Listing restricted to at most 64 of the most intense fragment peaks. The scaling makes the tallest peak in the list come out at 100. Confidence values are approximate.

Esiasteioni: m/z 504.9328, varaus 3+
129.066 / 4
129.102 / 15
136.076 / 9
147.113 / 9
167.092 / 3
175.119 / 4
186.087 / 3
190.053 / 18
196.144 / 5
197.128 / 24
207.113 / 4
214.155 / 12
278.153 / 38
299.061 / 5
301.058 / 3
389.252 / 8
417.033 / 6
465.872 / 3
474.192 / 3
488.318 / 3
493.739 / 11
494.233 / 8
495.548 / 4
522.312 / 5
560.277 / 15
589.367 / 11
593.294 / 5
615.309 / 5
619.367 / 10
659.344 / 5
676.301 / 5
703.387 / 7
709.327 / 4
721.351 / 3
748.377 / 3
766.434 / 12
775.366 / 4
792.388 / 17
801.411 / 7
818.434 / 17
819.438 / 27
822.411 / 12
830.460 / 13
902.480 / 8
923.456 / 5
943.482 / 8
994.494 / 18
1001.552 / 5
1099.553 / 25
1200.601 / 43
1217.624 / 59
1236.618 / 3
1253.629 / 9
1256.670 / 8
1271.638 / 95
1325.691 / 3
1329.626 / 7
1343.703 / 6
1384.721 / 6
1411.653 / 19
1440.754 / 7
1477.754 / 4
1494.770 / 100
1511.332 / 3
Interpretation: QIATLH[Carbamidomethyl]AQVTDMK
Posterior probability: 0.90
PTMs: carbamidomethylation on H6
Calculated monoisotopic mass: 1511.7766 Da
Error: -0.0 ppm
Bonds covered: 10 of 12
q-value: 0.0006
From protein: Myosin-9 (Myh9, Q8VDD5)
Organism: Mus musculus
Peak assignments:
129.102 → y1-18
147.113 → y1
214.155 → a2
278.153 → y2
493.739 → y8^2
593.294 → y5
703.387 → b6-18
721.351 → y6
775.366 → y7-17
792.388 → y7
902.480 → b8-18
1001.552 → b9-18
1099.553 → y9
1200.601 → y10
1217.624 → b11-18
1253.629 → y11-18
1271.638 → y11
1384.721 → y12

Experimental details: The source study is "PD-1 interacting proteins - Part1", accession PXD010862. The sample analysed here came from Mus musculus. The sample: material: CD4+ effector T cells; extract: Strep-Tactin affinity purification of PD-1 complexes. The peptides result from digestion with trypsin. Mass spectrometer used: Orbitrap Fusion Lumos. Fragment m/z values are singly charged equivalents where a charge could be assigned, and as recorded otherwise.